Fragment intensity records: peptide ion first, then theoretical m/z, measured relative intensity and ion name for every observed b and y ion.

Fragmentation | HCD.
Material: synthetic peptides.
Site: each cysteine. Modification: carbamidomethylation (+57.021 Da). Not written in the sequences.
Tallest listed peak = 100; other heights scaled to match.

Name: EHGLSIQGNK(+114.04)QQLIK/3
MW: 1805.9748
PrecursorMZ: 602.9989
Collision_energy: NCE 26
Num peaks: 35
147.113 100 y(1)
260.197 54 y(2)
267.109 93 b(2)
319.169 5 b(6)^2+
324.130 14 b(3)
373.281 29 y(3)
383.198 10 b(7)^2+
411.709 4 b(8)^2+
436.272 24 y(6)^2+
437.214 16 b(4)
468.730 2 b(9)^2+
493.293 24 y(7)^2+
501.340 34 y(4)
521.804 49 y(8)^2+
524.246 32 b(5)
585.833 28 y(9)^2+
589.799 17 b(10)^2+
629.398 58 y(5)
637.330 42 b(6)
642.375 12 y(10)^2+
653.829 8 b(11)^2+
685.891 25 y(11)^2+
717.858 12 b(12)^2+
742.433 11 y(12)^2+
765.389 32 b(7)
770.944 89 y(13)^2+
774.400 23 b(13)^2+
830.942 15 b(14)^2+
839.473 4 y(14)^2+
871.536 19 y(6)
936.453 8 b(9)
985.579 11 y(7)
1042.600 50 y(8)
1170.659 7 y(9)
1178.591 1 b(10)

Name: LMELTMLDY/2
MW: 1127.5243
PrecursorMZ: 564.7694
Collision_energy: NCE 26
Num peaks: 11
182.081 100 y(1)
245.132 7 b(2)
297.108 39 y(2)
374.174 11 b(3)
410.192 10 y(3)
487.258 9 b(4)
541.233 6 y(4)
588.306 5 b(5)
719.347 18 b(6)
832.431 5 b(7)
947.458 14 b(8)

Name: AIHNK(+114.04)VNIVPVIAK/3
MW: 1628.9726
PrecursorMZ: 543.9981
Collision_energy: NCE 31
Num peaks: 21
147.113 14 y(1)
185.128 12 b(2)
218.150 11 y(2)
264.181 11 y(5)^2+
322.187 10 b(3)
331.234 16 y(3)
389.222 5 b(6)^2+
430.302 4 y(4)
436.230 6 b(4)
446.243 13 b(7)^2+
502.785 19 b(8)^2+
527.355 100 y(5)
552.320 3 b(9)^2+
626.424 28 y(6)
678.368 10 b(5)
723.433 6 y(12)^2+
739.508 16 y(7)
777.437 15 b(6)
853.551 20 y(8)
891.480 8 b(7)
1004.564 4 b(8)

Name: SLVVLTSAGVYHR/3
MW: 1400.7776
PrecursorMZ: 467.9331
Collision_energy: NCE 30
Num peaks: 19
175.119 18 y(1)
201.123 98 b(2)
300.192 29 b(3)
312.178 10 y(2)
316.169 2 y(5)^2+
351.688 8 y(6)^2+
395.204 17 y(7)^2+
399.260 7 b(4)
445.728 38 y(8)^2+
475.241 36 y(3)
502.270 29 y(9)^2+
551.804 13 y(10)^2+
574.310 12 y(4)
601.338 6 y(11)^2+
631.331 67 y(5)
702.368 44 y(6)
789.400 89 y(7)
890.448 100 y(8)
1003.532 45 y(9)

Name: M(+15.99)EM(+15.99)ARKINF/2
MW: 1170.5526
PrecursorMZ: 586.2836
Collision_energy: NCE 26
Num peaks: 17
166.086 11 y(1)
277.085 20 b(2)
280.129 68 y(2)
390.181 11 b(6)^2+
393.213 9 y(3)
424.121 10 b(3)
446.723 58 b(7)^2+
448.245 20 y(7)^2+
503.744 100 b(8)^2+
521.308 10 y(4)
651.259 7 b(5)
677.409 10 y(5)
748.446 20 y(6)
779.354 21 b(6)
892.438 65 b(7)
895.482 23 y(7)
1024.524 9 y(8)

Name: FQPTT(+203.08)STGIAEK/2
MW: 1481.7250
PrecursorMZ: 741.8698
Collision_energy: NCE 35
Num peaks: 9
147.113 7 y(1)
276.134 100 b(2)
347.193 24 y(3)
460.277 8 y(4)
517.298 48 y(5)
618.346 30 y(6)
705.378 46 y(7)
1009.505 3 y(8)
1207.605 17 y(10)

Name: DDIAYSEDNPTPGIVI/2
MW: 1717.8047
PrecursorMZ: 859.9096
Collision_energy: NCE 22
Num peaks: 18
132.102 5 y(1)
231.061 6 b(2)
231.170 89 y(2)
344.145 39 b(3)
415.182 50 b(4)
498.329 100 y(5)
578.246 37 b(5)
665.278 11 b(6)
696.429 22 y(7)
810.472 11 y(8)
909.347 8 b(8)
1023.390 17 b(9)
1054.542 7 y(10)
1141.573 27 y(11)
1221.491 31 b(11)
1304.637 19 y(12)
1375.565 11 b(13)
1488.649 21 b(14)

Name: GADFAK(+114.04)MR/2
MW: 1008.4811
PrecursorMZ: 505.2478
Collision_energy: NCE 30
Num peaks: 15
129.066 25 b(2)
175.119 13 y(1)
244.093 35 b(3)
306.159 22 y(2)
310.171 4 y(4)^2+
383.705 12 y(5)^2+
391.161 5 b(4)
441.219 6 y(6)^2+
462.198 3 b(5)
476.737 6 y(7)^2+
548.297 50 y(3)
619.334 100 y(4)
704.336 2 b(6)
766.403 46 y(5)
881.430 42 y(6)

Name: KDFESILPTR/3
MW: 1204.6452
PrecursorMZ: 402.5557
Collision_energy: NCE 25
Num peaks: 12
175.119 5 y(1)
187.113 14 y(3)^2+
243.655 7 y(4)^2+
244.129 1 b(2)
276.167 3 y(2)
373.219 100 y(3)
486.303 22 y(4)
520.240 3 b(4)
599.388 1 y(5)
607.272 17 b(5)
720.356 42 b(6)
833.440 2 b(7)

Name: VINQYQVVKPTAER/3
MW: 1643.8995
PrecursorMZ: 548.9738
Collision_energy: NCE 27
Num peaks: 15
213.160 10 b(2)
327.203 1 b(3)
351.201 1 y(6)^2+
450.269 1 y(8)^2+
514.298 3 y(9)^2+
573.299 7 y(5)
595.830 10 y(10)^2+
659.859 9 y(11)^2+
701.394 3 y(6)
716.881 100 y(12)^2+
773.423 13 y(13)^2+
800.462 4 y(7)
899.531 3 y(8)
1027.589 2 y(9)
1190.653 2 y(10)

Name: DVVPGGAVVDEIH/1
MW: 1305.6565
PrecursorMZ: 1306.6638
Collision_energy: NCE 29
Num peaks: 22
156.077 15 y(1)
215.103 4 b(2)
269.161 7 y(2)
314.171 3 b(3)
398.203 9 y(3)
411.224 1 b(4)
513.230 24 y(4)
525.267 2 b(6)
596.304 43 b(7)
612.299 24 y(5)
695.372 21 b(8)
711.367 10 y(6)
782.404 5 y(7)
794.441 9 b(9)
839.426 7 y(8)
896.447 5 y(9)
909.468 4 b(10)
993.500 100 y(10)
1038.510 19 b(11)
1092.568 11 y(11)
1151.594 16 b(12)
1191.637 8 y(12)

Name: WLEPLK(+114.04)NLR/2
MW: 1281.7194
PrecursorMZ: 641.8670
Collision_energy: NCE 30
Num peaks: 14
175.119 4 y(1)
288.203 2 y(2)
300.171 30 b(2)
379.238 2 y(5)^2+
402.246 6 y(3)
427.764 28 y(6)^2+
429.213 12 b(3)
492.285 3 y(7)^2+
548.827 1 y(8)^2+
644.384 6 y(4)
757.468 4 y(5)
854.521 100 y(6)
983.563 59 y(7)
1096.647 12 y(8)

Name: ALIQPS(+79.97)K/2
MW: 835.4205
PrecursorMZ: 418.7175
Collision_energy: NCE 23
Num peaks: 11
147.113 7 y(1)
185.128 100 b(2)
298.213 20 b(3)
314.111 2 y(2)
326.657 16 y(5)^2+
383.199 5 y(6)^2+
411.164 40 y(3)
426.271 8 b(4)
539.223 16 y(4)
652.307 90 y(5)
765.391 4 y(6)

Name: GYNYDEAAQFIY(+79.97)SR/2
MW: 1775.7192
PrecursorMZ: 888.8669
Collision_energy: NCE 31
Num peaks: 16
175.119 15 y(1)
221.092 26 b(2)
262.151 15 y(2)
335.135 35 b(3)
498.198 4 b(4)
505.181 59 y(3)
618.265 44 y(4)
765.333 88 y(5)
813.305 5 b(7)
893.392 9 y(6)
964.429 100 y(7)
1012.401 3 b(9)
1035.466 78 y(8)
1164.509 29 y(9)
1279.535 71 y(10)
1442.599 26 y(11)